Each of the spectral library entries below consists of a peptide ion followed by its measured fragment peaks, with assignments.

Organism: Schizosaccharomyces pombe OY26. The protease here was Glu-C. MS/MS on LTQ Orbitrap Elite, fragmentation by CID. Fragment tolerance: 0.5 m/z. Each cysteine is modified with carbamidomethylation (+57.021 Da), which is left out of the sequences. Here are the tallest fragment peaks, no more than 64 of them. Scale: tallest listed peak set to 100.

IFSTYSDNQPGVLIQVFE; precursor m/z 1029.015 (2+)
1001.7, 100 y(9)+ / 882.4, 52 / 1056.5, 49 b(9)+ / 1309.7, 39 b(12)+ / 1310.7, 35 b(12)+ M+1 / 1002.7, 35 y(9)+ M+1 / 1057.5, 34 b(9)+ M+1 / 1536.9, 29
1535.9, 20 b(14)+ / 748.5, 20 y(6)+ / 955.9, 19 / 1039.5, 18 b(9)-NH3+ / 707.5, 18 / 1038.5, 17 b(9)-H2O+ / 1764.1, 17 / 1292.7, 15 b(12)-NH3+
522.3, 13 y(4)+ / 1665.0, 13 / 1423.8, 12 / 1763.0, 10 b(16)+ / 749.5, 10 y(6)+ M+1 / 608.5, 10 / 1445.9, 9 y(13)+ / 1422.8, 9 b(13)+
855.6, 9 / 1293.8, 9 b(12)-NH3+ M+1 / 1446.9, 8 y(13)+ M+1 / 1129.8, 8 y(10)+ / 601.4, 8 / 708.6, 8 / 873.3, 7 / 1291.7, 7 b(12)-H2O+
1518.9, 7 b(14)-NH3+ / 1664.0, 7 b(15)+ / 874.1, 6 / 854.6, 6 / 635.4, 5 y(5)+ / 768.5, 5 / 984.6, 5 y(9)-NH3+ / 454.3, 5
1130.7, 5 y(10)+ M+1 / 504.2, 5 y(4)-H2O+ / 947.5, 4 / 1405.8, 4 b(13)-NH3+ / 1040.7, 4 / 609.5, 4 / 1358.8, 4 y(12)+ / 983.6, 4 y(9)-H2O+
355.4, 4 / 523.3, 4 y(4)+ M+1 / 928.5, 4 b(8)+ / 985.5, 4 y(9)-NH3+ M+1 / 899.4, 4 / 1407.0, 3 b(13)-NH3+ M+1 / 712.5, 3 / 295.2, 3 y(2)+
612.4, 3 b(5)+ / 594.4, 3 b(5)-H2O+ / 1243.7, 3 y(11)+ / 1746.2, 3 / 679.9, 3 / 892.3, 3 / 993.6, 3 / 480.6, 3
Chance of being right: 99%

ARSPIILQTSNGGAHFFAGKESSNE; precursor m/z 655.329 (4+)
820.2, 100 y(16)++ / 777.0, 90 / 917.2, 86 / 610.4, 83 / 486.3, 74 / 870.4, 72 y(17)++ / 871.1, 70 / 525.3, 64 b(5)+
926.1, 54 / 934.7, 52 y(18)++ / 611.5, 43 / 751.5, 43 b(7)+ / 491.3, 40 b(9)++ / 617.8, 33 / 481.8, 31 / 509.3, 30
410.3, 29 / 908.8, 28 / 720.0, 28 / 438.3, 27 / 376.3, 26 / 526.3, 23 b(5)+ M+1 / 821.3, 23 / 623.5, 21
819.6, 20 / 811.6, 19 / 825.2, 19 / 758.2, 18 / 752.5, 18 / 719.2, 18 y(14)++ / 982.3, 18 / 750.4, 16 y(7)+
862.2, 15 / 851.3, 15 / 826.5, 15 / 824.4, 14 / 918.2, 14 / 713.3, 13 / 362.3, 13 / 879.5, 13 b(8)+
768.9, 12 / 440.3, 12 b(8)++ / 757.5, 11 / 620.3, 11 b(6)-H2O+ or b(12)++ / 968.6, 11 y(9)+ / 900.1, 11 / 767.7, 11 / 973.7, 11
991.9, 11 / 822.4, 10 / 853.2, 10 / 396.3, 10 / 490.6, 10 / 895.2, 10 / 861.4, 10 / 569.1, 10
935.8, 9 / 497.3, 9 / 626.9, 9 y(11)++ / 524.4, 9 / 844.4, 9 / 297.3, 9 / 268.2, 9 / 325.3, 9
Chance of being right: 99%

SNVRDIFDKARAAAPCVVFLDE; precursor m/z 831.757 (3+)
986.5, 100 b(18)++ / 1059.9, 41 b(19)++ / 936.8, 40 b(17)++ / 758.8, 37 b(14)++ / 951.7, 26 / 625.0, 22 b(17)+++ / 841.8, 21 / 658.0, 18 b(18)+++
1116.4, 13 b(20)++ / 937.8, 12 / 761.6, 11 / 723.2, 10 b(13)++ / 592.0, 10 b(16)+++ / 707.1, 10 b(19)+++ / 947.4, 9 b(8)+ / 886.5, 8
972.6, 8 / 922.8, 8 / 745.0, 8 / 1065.1, 7 / 948.5, 6 b(8)+ M+1 / 1010.8, 6 / 979.3, 6 / 978.4, 6 y(8)+
710.0, 5 y(13)++ / 758.1, 5 / 1174.2, 5 / 972.0, 5 / 782.8, 5 / 594.3, 5 / 674.1, 5 / 923.6, 5
594.9, 4 / 616.0, 4 / 891.0, 4 / 702.3, 4 / 523.2, 4 y(4)+ / 376.1, 4 y(3)+ / 887.8, 4 / 643.9, 4
652.1, 3 / 1067.2, 3 / 615.2, 3 / 647.9, 3 / 783.7, 3 / 1017.0, 3 / 561.3, 2 / 927.3, 2
964.5, 2 / 796.4, 2 / 263.1, 2 y(2)+ / 648.9, 2 / 873.3, 2 / 744.2, 2 / 711.6, 2 / 977.0, 2
977.7, 2 / 905.7, 2 / 576.8, 2 / 685.3, 2 b(6)+ / 582.4, 2 / 715.0, 2 / 1046.0, 2 / 572.5, 2
Chance of being right: 99%

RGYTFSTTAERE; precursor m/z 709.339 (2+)
645.0, 100 / 636.4, 40 / 635.8, 19 b(11)++ / 679.0, 18 / 1114.5, 18 b(10)+ / 622.9, 14 / 627.4, 12 / 304.1, 10 y(2)+
1115.5, 10 b(10)+ M+1 / 614.5, 9 / 985.4, 8 b(9)+ / 914.3, 8 b(8)+ / 1261.5, 8 y(11)+ / 793.3, 7 y(7)+ / 287.0, 6 y(2)-NH3+ / 940.3, 6 y(8)+
625.2, 6 b(5)+ / 1097.4, 6 b(10)-NH3+ / 1204.5, 6 y(10)+ / 613.6, 5 / 941.4, 5 y(8)+ M+1 / 957.4, 5 / 1086.5, 5 a(10)+ / 621.8, 5
605.5, 5 / 813.3, 5 b(7)+ / 1131.4, 4 / 1132.5, 4 / 665.5, 4 / 1262.7, 4 / 896.4, 4 b(8)-H2O+ / 439.9, 4
597.3, 4 a(5)+ / 870.3, 4 / 986.4, 4 b(9)+ M+1 / 897.3, 4 / 1070.4, 3 / 968.4, 3 b(9)-NH3+ / 1098.5, 3 b(10)-NH3+ M+1 / 886.4, 3 a(8)+
678.2, 3 / 1041.5, 3 y(9)+ / 669.8, 3 / 478.2, 3 b(4)+ / 785.3, 3 / 712.3, 3 b(6)+ / 671.0, 3 / 646.2, 3
1358.6, 3 / 448.9, 3 / 682.7, 2 / 1087.4, 2 / 795.3, 2 b(7)-H2O+ / 431.4, 2 / 915.5, 2 b(8)+ M+1 / 608.2, 2 b(5)-NH3+
769.4, 2 / 504.2, 2 y(4)+ / 1069.4, 2 / 656.6, 2 / 251.0, 2 / 664.1, 2 / 684.4, 2 / 958.4, 2
Chance of being right: 99%

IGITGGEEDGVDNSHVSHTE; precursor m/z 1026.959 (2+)
1181.5, 100 y(11)+ / 1296.5, 35 y(12)+ / 1182.5, 35 y(11)+ M+1 / 910.4, 33 y(8)+ / 893.8, 30 / 872.4, 27 b(9)+ / 1668.7, 25 y(16)+ / 876.7, 25
1425.5, 21 y(13)+ / 885.8, 21 / 1580.7, 21 b(16)+ / 911.4, 20 / 1297.5, 19 y(12)+ M+1 / 709.3, 18 y(6)+ / 796.4, 18 y(7)+ / 1163.5, 17 y(11)-H2O+
1143.5, 17 b(12)+ / 1407.5, 17 y(13)-H2O+ / 953.5, 17 b(19)++ / 903.3, 15 / 455.2, 15 y(4)-H2O+ / 1669.7, 15 y(16)+ M+1 / 873.5, 13 b(9)+ M+1 / 892.3, 12 y(8)-H2O+
1769.7, 12 y(17)+ / 1581.9, 11 / 1124.4, 11 y(10)+ / 1164.5, 11 / 990.6, 10 / 710.5, 10 / 778.4, 10 / 553.3, 10
1611.7, 10 y(15)+ / 572.2, 10 y(5)+ / 1481.7, 10 b(15)+ / 970.5, 9 y(19)++ / 1408.6, 9 / 1482.8, 9 b(15)+ M+1 / 897.5, 9 / 1279.5, 9 y(12)-NH3+
826.1, 8 / 473.2, 8 y(4)+ / 1278.5, 8 y(12)-H2O+ / 610.3, 8 b(7)-H2O+ / 1650.7, 8 / 741.2, 8 / 797.4, 8 / 1426.7, 8
834.9, 8 / 867.5, 8 / 497.2, 7 / 1554.7, 7 y(14)+ / 589.2, 7 / 759.4, 7 / 935.6, 7 / 854.3, 7 b(9)-H2O+
640.1, 7 / 931.7, 7 / 554.2, 7 / 1612.8, 7 y(15)+ M+1 / 860.4, 7 / 752.6, 7 / 915.4, 6 / 626.4, 6
Chance of being right: 99%